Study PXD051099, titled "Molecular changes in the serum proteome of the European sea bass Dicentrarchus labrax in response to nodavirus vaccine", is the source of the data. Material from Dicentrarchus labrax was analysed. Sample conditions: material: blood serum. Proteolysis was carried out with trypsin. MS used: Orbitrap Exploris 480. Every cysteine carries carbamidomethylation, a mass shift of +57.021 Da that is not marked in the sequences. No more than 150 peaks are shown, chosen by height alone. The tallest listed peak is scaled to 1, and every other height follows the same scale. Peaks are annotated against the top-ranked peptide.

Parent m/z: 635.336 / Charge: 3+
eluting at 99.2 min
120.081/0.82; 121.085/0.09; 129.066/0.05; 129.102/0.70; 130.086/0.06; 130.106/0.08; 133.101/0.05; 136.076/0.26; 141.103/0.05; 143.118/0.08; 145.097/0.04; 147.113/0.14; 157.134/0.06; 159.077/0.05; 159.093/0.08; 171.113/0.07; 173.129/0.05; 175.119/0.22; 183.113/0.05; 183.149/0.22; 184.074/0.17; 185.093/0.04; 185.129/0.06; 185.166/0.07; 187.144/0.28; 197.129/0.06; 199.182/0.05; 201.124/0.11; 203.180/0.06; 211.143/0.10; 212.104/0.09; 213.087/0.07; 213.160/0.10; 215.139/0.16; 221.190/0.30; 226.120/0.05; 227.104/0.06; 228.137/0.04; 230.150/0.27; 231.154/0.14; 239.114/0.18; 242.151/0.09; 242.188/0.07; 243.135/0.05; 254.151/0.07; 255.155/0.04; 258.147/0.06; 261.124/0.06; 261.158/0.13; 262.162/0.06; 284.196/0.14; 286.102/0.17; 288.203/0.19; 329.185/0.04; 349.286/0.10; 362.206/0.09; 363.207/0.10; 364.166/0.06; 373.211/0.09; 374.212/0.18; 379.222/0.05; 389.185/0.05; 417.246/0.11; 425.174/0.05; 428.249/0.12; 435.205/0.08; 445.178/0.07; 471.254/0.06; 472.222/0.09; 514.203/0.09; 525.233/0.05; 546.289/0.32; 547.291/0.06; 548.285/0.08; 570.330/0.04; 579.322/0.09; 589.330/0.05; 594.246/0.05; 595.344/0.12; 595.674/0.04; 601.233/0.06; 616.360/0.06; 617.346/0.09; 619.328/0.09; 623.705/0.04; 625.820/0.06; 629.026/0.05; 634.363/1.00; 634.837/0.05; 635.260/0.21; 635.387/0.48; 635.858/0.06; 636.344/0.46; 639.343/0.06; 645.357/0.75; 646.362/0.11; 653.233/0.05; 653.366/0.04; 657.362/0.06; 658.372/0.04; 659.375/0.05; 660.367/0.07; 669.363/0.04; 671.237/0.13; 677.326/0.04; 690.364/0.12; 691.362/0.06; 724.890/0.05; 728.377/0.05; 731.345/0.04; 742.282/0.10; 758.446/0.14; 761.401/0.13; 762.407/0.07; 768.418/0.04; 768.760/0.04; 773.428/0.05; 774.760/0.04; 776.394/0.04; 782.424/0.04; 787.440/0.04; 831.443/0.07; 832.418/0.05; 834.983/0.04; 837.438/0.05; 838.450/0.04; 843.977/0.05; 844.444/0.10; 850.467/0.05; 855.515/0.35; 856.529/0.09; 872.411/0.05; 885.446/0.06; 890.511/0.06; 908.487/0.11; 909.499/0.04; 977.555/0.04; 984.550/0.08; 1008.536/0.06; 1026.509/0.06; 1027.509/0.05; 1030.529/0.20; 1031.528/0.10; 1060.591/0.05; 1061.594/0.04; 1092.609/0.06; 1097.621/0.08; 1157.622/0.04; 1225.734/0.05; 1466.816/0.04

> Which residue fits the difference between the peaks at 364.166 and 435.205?
The two peaks differ by 71.039; this matches alanine (A), residue mass 71.037.

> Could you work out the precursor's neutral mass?
1902.986 Da [(m/z − 1.00728) × 3].

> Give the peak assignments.
147.11: y(1) +K, 364.17: y(3) +GC, 435.21: y(4) +A, 548.29: y(5) +L, 619.33: y(6) +A, 690.36: y(7) +A, 761.40: y(8) +A, 261.12: b(2) +[Acetyl]-AF, 389.19: b(4) +AG, 1030.53: b(10), 129.10: y(1)-H2O, 130.09: y(1)-NH3, 120.08: F immonium, 121.09: F immonium M+1, 130.11: y(1)-H2O M+1, 691.36: y(7) M+1, 762.41: y(8) M+1, 1031.53: b(10) M+1

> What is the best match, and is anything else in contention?
- [Acetyl]-AFAGVLKDADIAAALAGCK | very high

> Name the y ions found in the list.
y1, y3, y4, y5, y6, y7 and y8.

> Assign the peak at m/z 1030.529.
m/z 1030.529 is labelled b(10), which refers to the first 10 residues (AFAGVLKDAD), charge 1+.

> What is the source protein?
Parvalbumin (LOC127356073, A0A8C4DZQ1), residues 2 to 20.

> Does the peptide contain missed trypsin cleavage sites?
Number missed: 1, directly after K7.